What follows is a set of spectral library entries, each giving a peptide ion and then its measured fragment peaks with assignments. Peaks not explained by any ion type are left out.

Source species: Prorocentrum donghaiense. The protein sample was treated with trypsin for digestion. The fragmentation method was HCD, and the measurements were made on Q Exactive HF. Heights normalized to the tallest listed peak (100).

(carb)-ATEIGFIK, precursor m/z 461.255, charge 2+
(102.055,5.0) imm(E), (115.050,9.9) b1, (120.081,100.0) imm(F), (129.102,15.5) y1-H2O, (130.086,9.2) y1-NH3, (147.113,16.1) y1,
(198.087,6.1) b2-H2O, (203.102,3.7) int(TE-CO), (213.086,5.5) int(TE-H2O), (216.098,3.0) b2, (231.097,4.1) int(TE), (260.196,9.6) y2,
(318.180,5.3) int(IGF), (327.129,4.0) b3-H2O, (464.285,14.2) y4, (577.369,12.6) y5, (706.416,7.7) y6, (807.457,5.2) y7
Posterior probability: 90%

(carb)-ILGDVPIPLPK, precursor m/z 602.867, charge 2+
(129.102,100.0) a1, (130.086,12.8) y1-NH3, (143.117,8.6) int(LG-CO), (147.113,23.4) y1, (157.097,55.5) b1, (171.113,8.6) int(LG),
(183.149,16.3) int(PI-CO), (211.144,19.5) int(PI), (226.154,8.2) y2-H2O, (244.165,52.6) y2, (270.180,14.4) b2, (286.139,36.3) int(LGD),
(308.198,7.3) int(PIP), (421.282,8.4) int(PIPL), (442.225,7.5) b4, (454.302,50.0) y4, (664.439,27.9) y6, (763.514,8.3) y7,
(935.552,11.2) y9
Posterior probability: 90%